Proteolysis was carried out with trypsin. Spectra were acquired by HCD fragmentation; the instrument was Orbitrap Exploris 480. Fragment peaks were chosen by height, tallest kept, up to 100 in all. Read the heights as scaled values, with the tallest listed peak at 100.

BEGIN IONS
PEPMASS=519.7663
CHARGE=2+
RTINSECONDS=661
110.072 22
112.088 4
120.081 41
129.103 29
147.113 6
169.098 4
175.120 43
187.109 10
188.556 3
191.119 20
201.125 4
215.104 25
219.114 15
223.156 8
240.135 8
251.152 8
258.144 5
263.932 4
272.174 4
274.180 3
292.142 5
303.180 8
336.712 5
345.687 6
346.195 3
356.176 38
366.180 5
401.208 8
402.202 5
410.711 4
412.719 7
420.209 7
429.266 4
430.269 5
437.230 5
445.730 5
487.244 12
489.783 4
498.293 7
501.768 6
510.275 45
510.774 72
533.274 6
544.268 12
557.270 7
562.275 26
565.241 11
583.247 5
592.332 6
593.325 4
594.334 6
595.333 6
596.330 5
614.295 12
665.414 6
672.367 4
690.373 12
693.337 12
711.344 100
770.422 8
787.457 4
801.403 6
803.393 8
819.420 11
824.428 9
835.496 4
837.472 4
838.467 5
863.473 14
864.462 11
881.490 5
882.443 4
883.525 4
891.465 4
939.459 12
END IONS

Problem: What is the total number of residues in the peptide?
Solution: 10 residues long.

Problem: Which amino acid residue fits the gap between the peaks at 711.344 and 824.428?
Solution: Spacing 113.084 -> leucine or isoleucine (L/I), residue mass 113.084.

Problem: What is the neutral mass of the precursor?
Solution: Neutral mass = 2 × (m/z − 1.00728) = 1037.518 Da.

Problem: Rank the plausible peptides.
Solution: VDIPGHGTDK
Certainty: 0.99
Other candidates: -

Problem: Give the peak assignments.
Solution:
ion	m/z
y1	147.113
y4	420.209
y5	557.270
y6	614.295
y7	711.344
y7 2+	356.176
y8	824.428
y8 2+	412.719
y9	939.459
b2	215.104
y1-H2O	129.103
y4-H2O	402.202
y7-H2O	693.337
a2	187.109
int(PGH)	292.142
int(PGHGTD)	565.241
imm. H	110.072